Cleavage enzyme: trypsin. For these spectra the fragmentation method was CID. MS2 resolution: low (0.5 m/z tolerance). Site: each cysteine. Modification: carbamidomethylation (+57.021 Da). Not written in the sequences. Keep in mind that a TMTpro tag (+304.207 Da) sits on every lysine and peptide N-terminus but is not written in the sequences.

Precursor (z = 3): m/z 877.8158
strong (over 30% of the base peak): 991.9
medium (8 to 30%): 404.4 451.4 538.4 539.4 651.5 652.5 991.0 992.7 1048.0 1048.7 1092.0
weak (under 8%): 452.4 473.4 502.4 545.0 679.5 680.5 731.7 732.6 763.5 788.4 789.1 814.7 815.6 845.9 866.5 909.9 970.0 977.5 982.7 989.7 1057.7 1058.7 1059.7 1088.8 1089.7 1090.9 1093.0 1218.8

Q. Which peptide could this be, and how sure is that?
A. VFGAPNVVEDEIDQYLSK
Confidence in the match: 99%

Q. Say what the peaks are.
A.
y1: 451.4
y2: 538.4
y3: 651.5
y4: 814.7
y6: 1057.7
b1: 404.4
b4: 679.5
b7: 989.7
b8: 1088.8
b11(2+): 731.7
b15(2+): 991.0
b16(2+): 1048.0
y10-H2O(2+): 763.5
y1 13C: 452.4
y2 13C: 539.4